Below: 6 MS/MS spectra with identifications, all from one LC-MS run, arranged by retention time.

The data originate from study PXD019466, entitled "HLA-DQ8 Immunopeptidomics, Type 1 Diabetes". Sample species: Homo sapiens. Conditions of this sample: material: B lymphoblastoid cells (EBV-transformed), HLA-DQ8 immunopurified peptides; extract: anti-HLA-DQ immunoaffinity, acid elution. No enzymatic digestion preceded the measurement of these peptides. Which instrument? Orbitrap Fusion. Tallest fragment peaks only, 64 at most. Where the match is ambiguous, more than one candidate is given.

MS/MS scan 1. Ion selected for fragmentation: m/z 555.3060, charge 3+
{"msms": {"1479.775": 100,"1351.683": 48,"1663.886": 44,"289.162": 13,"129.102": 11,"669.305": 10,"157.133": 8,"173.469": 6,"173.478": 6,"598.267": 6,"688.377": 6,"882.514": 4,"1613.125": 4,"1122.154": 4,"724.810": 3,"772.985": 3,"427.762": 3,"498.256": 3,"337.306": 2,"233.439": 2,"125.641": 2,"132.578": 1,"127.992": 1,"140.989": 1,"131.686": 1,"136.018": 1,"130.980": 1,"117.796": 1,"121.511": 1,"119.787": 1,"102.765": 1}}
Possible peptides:
* ALKADRAGVLAGHDNR (strong, 90%)
Explained intensity: 79%
Protein match: Guanine nucleotide-binding protein G(I)/G(S)/G(T) subunit beta-1 (GNB1, P62873)
Marked peaks: a2 at 157.133, y2 at 289.162, y5 at 598.267, y6 at 669.305, b14++ at 688.377, b9 at 882.514, y13 at 1351.683, y14 at 1479.775, precursor at 1663.886

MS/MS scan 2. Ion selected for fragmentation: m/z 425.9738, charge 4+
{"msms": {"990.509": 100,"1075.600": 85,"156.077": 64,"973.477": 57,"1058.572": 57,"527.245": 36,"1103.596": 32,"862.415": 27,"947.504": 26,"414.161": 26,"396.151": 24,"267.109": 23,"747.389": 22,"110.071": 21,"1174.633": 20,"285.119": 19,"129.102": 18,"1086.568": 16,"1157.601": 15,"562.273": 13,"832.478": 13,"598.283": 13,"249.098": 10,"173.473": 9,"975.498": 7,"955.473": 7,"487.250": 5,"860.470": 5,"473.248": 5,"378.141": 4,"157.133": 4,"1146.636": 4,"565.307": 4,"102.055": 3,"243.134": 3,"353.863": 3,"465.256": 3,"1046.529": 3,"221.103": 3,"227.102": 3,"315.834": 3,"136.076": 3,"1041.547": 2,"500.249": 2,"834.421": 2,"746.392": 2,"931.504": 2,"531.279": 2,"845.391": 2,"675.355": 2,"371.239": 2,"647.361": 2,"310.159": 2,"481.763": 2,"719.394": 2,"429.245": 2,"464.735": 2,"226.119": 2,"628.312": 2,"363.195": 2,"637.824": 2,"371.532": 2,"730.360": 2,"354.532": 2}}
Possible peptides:
* KDGKGARYNLAIEEH (very strong, 99%)
Explained intensity: 67%
Protein match: Cathepsin Z (CTSZ, Q9UBR2)
Marked peaks: imm(E) at 102.055, imm(H) at 110.071, imm(Y) at 136.076, y1 at 156.077, b2-H2O at 226.119, b2-NH3 at 227.102, int(IE) at 243.134, y2-H2O at 267.109, y2 at 285.119, y3-H2O at 396.151, y3 at 414.161, b4 at 429.245, b9-NH3++ at 487.250, y4 at 527.245, y5 at 598.283, y11-NH3++ at 628.312, b9-NH3 at 973.477, b9 at 990.509, a10 at 1075.600, b10-NH3 at 1086.568, b10 at 1103.596, a11 at 1146.636, b11-NH3 at 1157.601, b11 at 1174.633

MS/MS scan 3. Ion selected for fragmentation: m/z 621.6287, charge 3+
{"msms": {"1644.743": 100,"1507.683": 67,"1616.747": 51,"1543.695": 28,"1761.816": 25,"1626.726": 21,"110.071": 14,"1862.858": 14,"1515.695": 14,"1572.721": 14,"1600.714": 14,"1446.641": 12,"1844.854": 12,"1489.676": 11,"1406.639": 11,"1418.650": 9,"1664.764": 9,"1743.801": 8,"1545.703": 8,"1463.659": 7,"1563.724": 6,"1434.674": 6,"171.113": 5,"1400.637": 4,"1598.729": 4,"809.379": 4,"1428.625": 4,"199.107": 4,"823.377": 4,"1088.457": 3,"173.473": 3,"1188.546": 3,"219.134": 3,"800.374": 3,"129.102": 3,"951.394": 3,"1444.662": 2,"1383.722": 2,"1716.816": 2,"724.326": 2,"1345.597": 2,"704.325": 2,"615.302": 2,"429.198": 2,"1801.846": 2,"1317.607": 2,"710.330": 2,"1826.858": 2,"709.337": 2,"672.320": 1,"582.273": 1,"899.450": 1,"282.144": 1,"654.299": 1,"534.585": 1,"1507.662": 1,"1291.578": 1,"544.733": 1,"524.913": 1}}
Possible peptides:
* TPTEKDEYACRVNHVT (very strong, 99%)
Explained intensity: 66%
Protein match: Beta-2-microglobulin (B2M, P61769)
Marked peaks: imm(H) at 110.071, a2 at 171.113, b2 at 199.107, y2 at 219.134, b3-H2O at 282.144, b4 at 429.198, b6 at 672.320, y12-NH3++ at 709.337, y8 at 899.450, y12 at 1434.674, b13-H2O at 1489.676, b13 at 1507.683, y13-H2O at 1545.703, y13 at 1563.724, a14 at 1616.747, b14-H2O at 1626.726, b14 at 1644.743, y14 at 1664.764, b15 at 1743.801, y15 at 1761.816, precursor at 1862.858

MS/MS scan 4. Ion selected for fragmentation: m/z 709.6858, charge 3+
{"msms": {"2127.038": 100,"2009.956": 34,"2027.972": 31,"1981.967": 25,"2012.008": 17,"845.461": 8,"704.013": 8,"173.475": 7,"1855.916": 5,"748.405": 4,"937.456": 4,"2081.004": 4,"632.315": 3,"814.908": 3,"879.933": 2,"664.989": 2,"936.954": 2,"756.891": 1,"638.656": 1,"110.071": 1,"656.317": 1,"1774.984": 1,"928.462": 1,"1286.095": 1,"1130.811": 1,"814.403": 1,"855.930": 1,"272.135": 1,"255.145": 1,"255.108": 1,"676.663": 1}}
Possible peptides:
* DRPFERTITMHKDSTGHV (strong, 90%)
Explained intensity: 73%
Protein match: Syntenin-1 (SDCBP, O00560)
Marked peaks: imm(H) at 110.071, b2-NH3 at 255.108, y2 at 255.145, b2 at 272.135, precursor-NH3+++ at 704.013, b12++ at 756.891, b13++ at 814.403, y15++ at 879.933, y16++ at 928.462, b16++ at 936.954, y16 at 1855.916, a17 at 1981.967, b17 at 2009.956, y17 at 2012.008, precursor at 2127.038

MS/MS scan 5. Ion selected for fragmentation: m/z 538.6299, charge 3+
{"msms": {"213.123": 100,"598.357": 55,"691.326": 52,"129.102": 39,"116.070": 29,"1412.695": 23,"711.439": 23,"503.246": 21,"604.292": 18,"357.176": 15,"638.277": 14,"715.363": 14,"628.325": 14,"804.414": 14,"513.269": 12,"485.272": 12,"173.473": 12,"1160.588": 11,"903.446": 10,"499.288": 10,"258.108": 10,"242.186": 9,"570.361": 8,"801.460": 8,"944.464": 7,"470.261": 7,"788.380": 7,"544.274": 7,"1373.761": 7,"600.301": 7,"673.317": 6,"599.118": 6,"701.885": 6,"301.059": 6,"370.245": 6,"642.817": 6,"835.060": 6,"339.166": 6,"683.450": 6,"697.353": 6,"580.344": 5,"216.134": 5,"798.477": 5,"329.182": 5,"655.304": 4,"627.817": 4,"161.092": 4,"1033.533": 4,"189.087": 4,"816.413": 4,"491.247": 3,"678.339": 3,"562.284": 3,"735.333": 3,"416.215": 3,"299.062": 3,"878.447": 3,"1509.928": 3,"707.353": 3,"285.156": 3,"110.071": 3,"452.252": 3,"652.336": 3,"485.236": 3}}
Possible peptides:
* LKQEVISTSSKAEPP (very strong, 98%)
Explained intensity: 52%
Protein match: Small ribosomal subunit protein RACK1 (RACK1, P63244)
Marked peaks: y1 at 116.070, int(ST-CO) at 161.092, int(ST) at 189.087, y2 at 213.123, int(SK) at 216.134, b2 at 242.186, int(QE) at 258.108, int(KAE) at 329.182, int(QEV-H2O) at 339.166, int(QEV) at 357.176, b3 at 370.245, int(SKAE) at 416.215, int(QEVI) at 470.261, b9-NH3++ at 485.272, b4 at 499.288, a5 at 570.361, b5-H2O at 580.344, b5 at 598.357, y6 at 628.325, y13-NH3++ at 678.339, a6 at 683.450, y7-H2O at 697.353, b6 at 711.439, y7 at 715.363, b7 at 798.477, y8 at 816.413, y9 at 903.446

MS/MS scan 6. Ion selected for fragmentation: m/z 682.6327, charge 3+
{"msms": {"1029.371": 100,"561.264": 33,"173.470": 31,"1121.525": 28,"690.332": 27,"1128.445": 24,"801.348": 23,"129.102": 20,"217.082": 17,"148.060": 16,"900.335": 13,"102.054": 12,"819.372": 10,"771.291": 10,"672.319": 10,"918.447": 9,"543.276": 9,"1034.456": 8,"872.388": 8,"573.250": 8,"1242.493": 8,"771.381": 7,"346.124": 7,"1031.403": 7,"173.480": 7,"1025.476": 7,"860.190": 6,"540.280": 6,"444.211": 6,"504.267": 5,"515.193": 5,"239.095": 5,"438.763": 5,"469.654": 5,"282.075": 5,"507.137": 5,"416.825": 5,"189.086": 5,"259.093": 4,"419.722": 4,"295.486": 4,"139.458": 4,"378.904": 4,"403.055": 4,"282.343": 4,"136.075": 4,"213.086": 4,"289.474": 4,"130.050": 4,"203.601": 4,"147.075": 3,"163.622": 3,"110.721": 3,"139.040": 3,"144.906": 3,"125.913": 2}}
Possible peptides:
* DHSSQSEEEVVEGEKEVE (strong, 90%)
Explained intensity: 48%
Protein match: BCL2/adenovirus E1B 19 kDa protein-interacting protein 3-like (BNIP3L, O60238)
Marked peaks: imm(E) at 102.054, y1-H2O at 130.050, y1 at 148.060, int(SE-CO) at 189.086, int(SE) at 217.082, int(EE) at 259.093, int(SEE) at 346.124, int(EGEK) at 444.211, y4 at 504.267, b9++ at 515.193, y6-H2O at 672.319, y6 at 690.332, b7 at 771.291, y7 at 819.372, b8 at 900.335, y8 at 918.447, b9 at 1029.371, b10 at 1128.445